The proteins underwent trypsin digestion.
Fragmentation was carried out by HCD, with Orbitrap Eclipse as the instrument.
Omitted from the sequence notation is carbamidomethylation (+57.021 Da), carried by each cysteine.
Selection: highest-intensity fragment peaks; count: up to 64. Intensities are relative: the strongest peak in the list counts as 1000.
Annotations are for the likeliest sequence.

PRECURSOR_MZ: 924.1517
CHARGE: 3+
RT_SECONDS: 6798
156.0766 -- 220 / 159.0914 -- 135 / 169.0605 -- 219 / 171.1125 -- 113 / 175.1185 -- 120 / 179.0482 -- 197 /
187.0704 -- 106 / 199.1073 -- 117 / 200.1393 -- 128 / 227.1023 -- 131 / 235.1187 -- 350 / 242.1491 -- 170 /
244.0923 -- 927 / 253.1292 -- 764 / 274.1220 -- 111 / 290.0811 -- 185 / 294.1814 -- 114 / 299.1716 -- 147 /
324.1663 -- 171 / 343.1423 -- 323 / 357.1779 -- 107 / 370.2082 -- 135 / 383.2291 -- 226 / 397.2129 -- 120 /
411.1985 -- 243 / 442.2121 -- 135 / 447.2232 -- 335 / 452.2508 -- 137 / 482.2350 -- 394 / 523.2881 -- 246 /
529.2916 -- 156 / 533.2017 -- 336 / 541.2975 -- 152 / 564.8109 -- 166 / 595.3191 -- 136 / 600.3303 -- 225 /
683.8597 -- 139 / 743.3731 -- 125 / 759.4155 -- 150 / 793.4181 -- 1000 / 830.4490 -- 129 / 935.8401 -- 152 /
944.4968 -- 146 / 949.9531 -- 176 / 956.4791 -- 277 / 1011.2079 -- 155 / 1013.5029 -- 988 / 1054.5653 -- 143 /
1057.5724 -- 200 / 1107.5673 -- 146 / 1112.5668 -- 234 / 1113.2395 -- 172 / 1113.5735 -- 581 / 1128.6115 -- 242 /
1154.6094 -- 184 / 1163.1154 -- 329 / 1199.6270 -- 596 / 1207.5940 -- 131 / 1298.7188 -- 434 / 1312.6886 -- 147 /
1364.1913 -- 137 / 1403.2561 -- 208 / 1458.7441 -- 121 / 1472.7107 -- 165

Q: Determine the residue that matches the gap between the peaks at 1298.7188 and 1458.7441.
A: A gap of 160.0253 fits cysteine (C) with carbamidomethylation, residue mass 160.0306.

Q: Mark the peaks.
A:
y1 +H	156.08
y2 +P	253.13
y3 +A	324.17
y4 +S	411.20
y5 +A	482.24
y6 +I	595.32
y8 +PT	793.42
y8++	397.21
y9 +Y	956.48
y10 +G	1013.50
y11 +V	1112.57
y13 +LS	1312.69
y14 +C	1472.71
b2 +AK	200.14
b7	759.42
b8 +A	830.45
b9 +N	944.50
b10 +L	1057.57
b10++	529.29
b11 +A	1128.61
b11++	564.81
b12++ +A	600.33
b13 +V	1298.72
b14 +C	1458.74
y2-H2O	235.12
int VA	171.11
int PT	199.11
int AAV	242.15
int CL	274.12
int ANL	299.17
int ANLA	370.21
int PTIA	383.23
int PTIASA	541.30

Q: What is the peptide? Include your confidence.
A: AKFQQGVANLAAVCLSVGYPTIASAPH, 99%

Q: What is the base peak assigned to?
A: m/z 793.4181 is labelled y8, which refers to the last 8 residues (PTIASAPH), charge 1+.

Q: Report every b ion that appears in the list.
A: b2, b7, b8, b9, b10, b11, b12, b13 and b14.

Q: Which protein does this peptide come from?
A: Large ribosomal subunit protein uL10 (RpLP0, P19889), residues 213 to 239.

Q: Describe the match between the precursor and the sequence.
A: Calculated m/z 924.1497 implies an error of +2.2 ppm.